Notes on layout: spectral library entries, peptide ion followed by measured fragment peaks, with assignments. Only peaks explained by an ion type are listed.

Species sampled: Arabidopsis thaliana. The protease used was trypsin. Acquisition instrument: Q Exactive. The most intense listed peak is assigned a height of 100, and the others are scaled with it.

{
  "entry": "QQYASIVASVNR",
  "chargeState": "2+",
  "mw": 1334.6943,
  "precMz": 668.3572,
  "masses": [403.162, 546.302, 645.371, 659.350, 758.459, 845.484, 916.523, 1079.587],
  "heights": [30, 39, 51, 100, 33, 67, 58, 82],
  "ion": ["b(3)-17", "y(5)", "y(6)", "precursor-18(2+)", "y(7)", "y(8)", "y(9)", "y(10)"]
}
Estimated probability: 99%

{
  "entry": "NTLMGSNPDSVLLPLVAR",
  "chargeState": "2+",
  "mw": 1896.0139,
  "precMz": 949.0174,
  "masses": [329.185, 555.359, 668.446, 781.527, 967.632, 1179.715, 1293.762, 1380.779, 1437.818, 1568.849],
  "heights": [9, 22, 7, 9, 13, 100, 33, 12, 63, 30],
  "ion": ["b(3)", "y(5)", "y(6)", "y(7)", "y(9)", "y(11)", "y(12)", "y(13)", "y(14)", "y(15)"]
}
Estimated probability: 99%